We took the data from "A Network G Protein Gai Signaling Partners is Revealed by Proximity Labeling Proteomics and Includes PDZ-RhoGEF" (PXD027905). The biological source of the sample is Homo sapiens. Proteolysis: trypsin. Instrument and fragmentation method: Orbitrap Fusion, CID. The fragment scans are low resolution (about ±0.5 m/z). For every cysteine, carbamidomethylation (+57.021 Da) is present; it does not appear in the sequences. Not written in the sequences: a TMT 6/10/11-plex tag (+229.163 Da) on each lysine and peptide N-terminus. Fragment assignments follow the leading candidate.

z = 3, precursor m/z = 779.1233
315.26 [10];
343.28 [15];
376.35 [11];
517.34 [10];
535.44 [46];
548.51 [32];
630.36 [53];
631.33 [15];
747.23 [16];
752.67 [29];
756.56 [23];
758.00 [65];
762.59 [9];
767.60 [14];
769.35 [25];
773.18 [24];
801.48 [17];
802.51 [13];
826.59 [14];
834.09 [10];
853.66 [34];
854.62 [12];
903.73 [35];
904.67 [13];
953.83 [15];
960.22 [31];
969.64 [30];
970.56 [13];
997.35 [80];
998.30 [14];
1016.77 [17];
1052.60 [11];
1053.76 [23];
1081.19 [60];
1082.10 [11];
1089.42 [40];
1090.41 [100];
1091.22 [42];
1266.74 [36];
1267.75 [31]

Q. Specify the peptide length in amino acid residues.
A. The peptide is 20 residues long.

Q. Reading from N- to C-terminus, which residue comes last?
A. Arginine, symbol R.

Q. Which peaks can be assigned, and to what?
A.
- y9, 969.64
- y12, 1266.74
- y16++, 853.66
- y18++, 953.83
- y19++, 997.35
- b1, 343.28
- b3, 517.34
- b4, 630.36
- b6, 826.59
- b8++, 535.44
- b16++, 903.73
- b17++, 960.22
- b18++, 1016.77
- b19++, 1081.19
- b8-NH3, 1052.60
- a1, 315.26
- parent-H2O+++, 773.18
- b4 isotope, 631.33
- y9 isotope, 970.56
- y12 isotope, 1267.75

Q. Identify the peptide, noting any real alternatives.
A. ISSLPVSRPISPSPSAILER (99%)